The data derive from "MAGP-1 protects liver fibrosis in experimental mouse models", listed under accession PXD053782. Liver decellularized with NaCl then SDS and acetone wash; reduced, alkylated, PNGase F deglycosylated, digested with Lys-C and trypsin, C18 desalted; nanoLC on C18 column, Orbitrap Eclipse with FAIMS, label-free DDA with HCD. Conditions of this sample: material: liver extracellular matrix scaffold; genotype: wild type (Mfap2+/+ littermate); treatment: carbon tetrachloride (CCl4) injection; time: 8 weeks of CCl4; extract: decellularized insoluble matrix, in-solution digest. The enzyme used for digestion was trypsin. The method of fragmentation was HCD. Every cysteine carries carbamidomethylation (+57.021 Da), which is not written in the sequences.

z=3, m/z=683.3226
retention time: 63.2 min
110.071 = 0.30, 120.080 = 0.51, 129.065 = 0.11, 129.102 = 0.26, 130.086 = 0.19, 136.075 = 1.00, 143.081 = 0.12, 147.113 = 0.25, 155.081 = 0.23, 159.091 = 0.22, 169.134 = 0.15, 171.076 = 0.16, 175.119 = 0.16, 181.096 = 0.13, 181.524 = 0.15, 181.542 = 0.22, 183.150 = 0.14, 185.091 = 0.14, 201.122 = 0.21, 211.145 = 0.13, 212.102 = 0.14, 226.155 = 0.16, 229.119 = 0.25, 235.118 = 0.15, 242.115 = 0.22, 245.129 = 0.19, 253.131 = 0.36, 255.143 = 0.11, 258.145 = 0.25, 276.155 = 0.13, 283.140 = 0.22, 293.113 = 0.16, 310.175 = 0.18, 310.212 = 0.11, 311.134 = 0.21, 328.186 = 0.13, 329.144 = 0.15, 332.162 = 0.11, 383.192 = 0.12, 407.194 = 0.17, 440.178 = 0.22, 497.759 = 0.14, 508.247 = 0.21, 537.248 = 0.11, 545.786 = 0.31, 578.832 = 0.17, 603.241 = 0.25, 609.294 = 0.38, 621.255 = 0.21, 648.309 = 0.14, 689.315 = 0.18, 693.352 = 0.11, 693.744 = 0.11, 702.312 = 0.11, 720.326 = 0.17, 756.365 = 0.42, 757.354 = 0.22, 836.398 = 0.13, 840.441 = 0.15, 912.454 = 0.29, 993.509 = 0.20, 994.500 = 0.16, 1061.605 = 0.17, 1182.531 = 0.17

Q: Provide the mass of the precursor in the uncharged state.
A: It is 2046.946 Da, since (m/z − 1.00728) × 3 gives that value.

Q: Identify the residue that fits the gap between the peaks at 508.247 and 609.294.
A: A difference of 101.047 is observed; it matches threonine (T), residue mass 101.048.

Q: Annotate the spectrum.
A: 147.113: y1 +K, 276.155: y2 +E, 407.194: y3 +M, 508.247: y4 +T, 609.294: y5 +T, 756.365: y6 +F, 912.454: y8 +GV, 329.144: b4, 621.255: b6 +EY, 720.326: b7 +V, 129.102: y1-H2O, 130.086: y1-NH3, 258.145: y2-H2O, 311.134: b4-H2O, 440.178: b5-H2O, 603.241: b6-H2O, 702.312: b7-H2O, 310.175: int. VVE-H2O, 328.186: int. VVE, 120.080: Imm-F, 136.075: Imm-Y

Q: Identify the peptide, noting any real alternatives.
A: EAGAEYVVESTGVFTTMEK, probability 99%

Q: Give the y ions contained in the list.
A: y1, y2, y3, y4, y5, y6 and y8.

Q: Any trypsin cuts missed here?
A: No site was missed.

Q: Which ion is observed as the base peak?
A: The signal at m/z 136.075 corresponds to Imm-Y, namely the immonium ion of tyrosine.

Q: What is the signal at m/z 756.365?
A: m/z 756.365: y6, the last 6 residues (FTTMEK), charge 1+.